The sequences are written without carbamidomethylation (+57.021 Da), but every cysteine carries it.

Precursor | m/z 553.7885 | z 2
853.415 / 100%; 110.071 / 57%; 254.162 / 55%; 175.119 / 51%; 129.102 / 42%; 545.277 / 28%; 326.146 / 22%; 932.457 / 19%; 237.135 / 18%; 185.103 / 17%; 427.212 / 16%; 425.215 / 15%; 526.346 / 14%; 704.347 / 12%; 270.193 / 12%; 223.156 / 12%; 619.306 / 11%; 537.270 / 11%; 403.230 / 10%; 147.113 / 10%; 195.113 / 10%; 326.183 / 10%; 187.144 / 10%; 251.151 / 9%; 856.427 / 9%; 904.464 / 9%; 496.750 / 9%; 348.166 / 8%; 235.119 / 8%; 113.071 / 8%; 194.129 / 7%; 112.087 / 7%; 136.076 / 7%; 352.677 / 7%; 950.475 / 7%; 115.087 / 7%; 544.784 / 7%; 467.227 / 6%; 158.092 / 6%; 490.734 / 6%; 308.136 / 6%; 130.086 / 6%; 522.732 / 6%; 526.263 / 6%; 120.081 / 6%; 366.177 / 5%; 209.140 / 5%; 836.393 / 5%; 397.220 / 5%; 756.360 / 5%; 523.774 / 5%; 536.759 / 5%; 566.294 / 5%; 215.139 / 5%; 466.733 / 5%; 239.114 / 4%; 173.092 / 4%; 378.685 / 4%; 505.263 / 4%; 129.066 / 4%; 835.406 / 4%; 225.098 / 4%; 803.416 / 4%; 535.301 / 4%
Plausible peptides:
1) PRPHSEVER [almost certain, 99%]
Formula: C46H75N17O15
Theoretical neutral mass: 1105.5629 Da
Mass error: -0.4 ppm
Cleavages seen: 7 of 8
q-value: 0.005
Neutral mass: 1105.562 Da
Order taken from the database: S5-E6
Assigned peaks:
853.415 / 100% y7; 110.071 / 57% imm H; 254.162 / 55% b2; 175.119 / 51% y1; 129.102 / 42% none; 545.277 / 28% prec-NH3 2+; 326.146 / 22% none; 932.457 / 19% b8; 237.135 / 18% b2-NH3; 185.103 / 17% none; 427.212 / 16% y7 2+; 425.215 / 15% none; 526.346 / 14% none; 704.347 / 12% b6; 270.193 / 12% none; 223.156 / 12% none; 619.306 / 11% y5; 537.270 / 11% none; 403.230 / 10% y3; 147.113 / 10% none; 195.113 / 10% none; 326.183 / 10% none; 187.144 / 10% none; 251.151 / 9% none; 856.427 / 9% none; 904.464 / 9% a8; 496.750 / 9% y8-NH3 2+; 348.166 / 8% none; 235.119 / 8% PH internal; 113.071 / 8% none; 194.129 / 7% none; 112.087 / 7% imm R-NH3; 136.076 / 7% none; 352.677 / 7% b6 2+; 950.475 / 7% none; 115.087 / 7% none; 544.784 / 7% prec-H2O 2+; 467.227 / 6% none; 158.092 / 6% y1-NH3; 490.734 / 6% none; 308.136 / 6% none; 130.086 / 6% none; 522.732 / 6% none; 526.263 / 6% none; 120.081 / 6% none; 366.177 / 5% none; 209.140 / 5% none; 836.393 / 5% y7-NH3; 397.220 / 5% none; 756.360 / 5% y6; 523.774 / 5% none; 536.759 / 5% none; 566.294 / 5% none; 215.139 / 5% none; 466.733 / 5% b8 2+; 239.114 / 4% none; 173.092 / 4% none; 378.685 / 4% y6 2+; 505.263 / 4% y8 2+; 129.066 / 4% none; 835.406 / 4% y7-H2O; 225.098 / 4% HS internal; 803.416 / 4% b7; 535.301 / 4% none

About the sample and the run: The digest was prepared with trypsin. Tandem mass spectra were obtained on Orbitrap Exploris 480 by means of HCD fragmentation.